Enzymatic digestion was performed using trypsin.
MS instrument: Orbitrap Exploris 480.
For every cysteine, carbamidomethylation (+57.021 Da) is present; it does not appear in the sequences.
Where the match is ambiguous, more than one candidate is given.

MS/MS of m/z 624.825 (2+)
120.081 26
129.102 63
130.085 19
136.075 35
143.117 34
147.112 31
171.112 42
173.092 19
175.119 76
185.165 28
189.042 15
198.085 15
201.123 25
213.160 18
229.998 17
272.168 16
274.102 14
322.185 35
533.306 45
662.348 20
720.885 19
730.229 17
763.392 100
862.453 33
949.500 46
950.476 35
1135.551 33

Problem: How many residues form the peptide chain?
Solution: Its length is 12 residues.

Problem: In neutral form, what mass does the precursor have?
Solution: 1247.635 Da, from (m/z − 1.00728) × 2.

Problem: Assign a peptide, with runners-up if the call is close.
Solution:
#1 LGESVTEGTVTR (confidence 99%)

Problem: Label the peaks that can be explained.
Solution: 175.119 [y1 +R], 533.306 [y5], 662.348 [y6 +E], 763.392 [y7 +T], 862.453 [y8 +V], 949.500 [y9 +S], 1135.551 [y11 +GE], 171.112 [b2 +LG], 143.117 [a2], 201.123 [int(VT)], 274.102 [int(GES)]

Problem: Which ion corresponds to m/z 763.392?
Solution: The ion y7 gives the peak at m/z 763.392; it corresponds to the last 7 residues (TEGTVTR), charge 1+.

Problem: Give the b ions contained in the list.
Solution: b2.